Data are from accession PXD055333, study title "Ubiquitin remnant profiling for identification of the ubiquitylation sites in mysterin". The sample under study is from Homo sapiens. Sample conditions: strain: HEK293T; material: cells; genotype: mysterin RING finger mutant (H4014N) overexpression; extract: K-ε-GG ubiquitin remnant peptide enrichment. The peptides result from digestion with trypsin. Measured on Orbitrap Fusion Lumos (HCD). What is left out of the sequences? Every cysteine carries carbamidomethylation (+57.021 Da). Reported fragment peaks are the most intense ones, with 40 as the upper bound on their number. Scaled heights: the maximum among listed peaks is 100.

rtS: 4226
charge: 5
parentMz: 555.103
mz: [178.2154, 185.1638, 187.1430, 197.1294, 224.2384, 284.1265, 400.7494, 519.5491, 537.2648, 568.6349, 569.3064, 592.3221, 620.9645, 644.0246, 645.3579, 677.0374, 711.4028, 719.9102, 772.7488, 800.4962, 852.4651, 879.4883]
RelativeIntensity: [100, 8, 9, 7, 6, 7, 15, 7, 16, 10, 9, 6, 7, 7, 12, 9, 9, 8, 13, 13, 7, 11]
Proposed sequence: LTK(gg)DGNVLLHEMQIQHPTASLIAK
Probability: 60%
Observed mass: 2770.479 Da
Interpreted peaks:
187.1430 a2
197.1294 b2-18
400.7494 y8^2
568.6349 y15^3
644.0246 y17^3
645.3579 y12-17^2
677.0374 y18^3
800.4962 y8
852.4651 y15^2